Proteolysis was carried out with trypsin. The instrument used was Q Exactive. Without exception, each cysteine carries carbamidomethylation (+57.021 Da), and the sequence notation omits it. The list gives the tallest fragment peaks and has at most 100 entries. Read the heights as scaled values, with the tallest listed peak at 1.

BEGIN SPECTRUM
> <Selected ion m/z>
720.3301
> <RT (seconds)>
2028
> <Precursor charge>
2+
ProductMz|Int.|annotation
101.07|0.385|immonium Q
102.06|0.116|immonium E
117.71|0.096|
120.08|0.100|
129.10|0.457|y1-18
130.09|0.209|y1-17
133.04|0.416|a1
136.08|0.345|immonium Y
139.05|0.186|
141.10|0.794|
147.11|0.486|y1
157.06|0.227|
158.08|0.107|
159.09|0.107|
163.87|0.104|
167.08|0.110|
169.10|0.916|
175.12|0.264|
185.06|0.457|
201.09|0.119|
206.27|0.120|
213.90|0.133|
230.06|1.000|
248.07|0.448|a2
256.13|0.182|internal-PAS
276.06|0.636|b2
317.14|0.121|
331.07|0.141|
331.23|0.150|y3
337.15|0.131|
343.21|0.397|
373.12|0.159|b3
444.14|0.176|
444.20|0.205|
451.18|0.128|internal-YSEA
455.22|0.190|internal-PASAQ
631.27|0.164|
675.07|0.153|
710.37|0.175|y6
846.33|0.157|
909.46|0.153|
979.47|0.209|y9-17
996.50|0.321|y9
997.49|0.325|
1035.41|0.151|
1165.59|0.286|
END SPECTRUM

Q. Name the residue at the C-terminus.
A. K, that is, lysine.

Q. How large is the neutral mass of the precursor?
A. It is 1438.646 Da, since (m/z − 1.00728) × 2 gives that value.

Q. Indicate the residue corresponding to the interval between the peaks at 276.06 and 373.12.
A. The spacing comes out at 97.06. That corresponds to proline (P), residue mass 97.05.

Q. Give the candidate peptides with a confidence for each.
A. CDPASAQYSEAIK, firm, 99%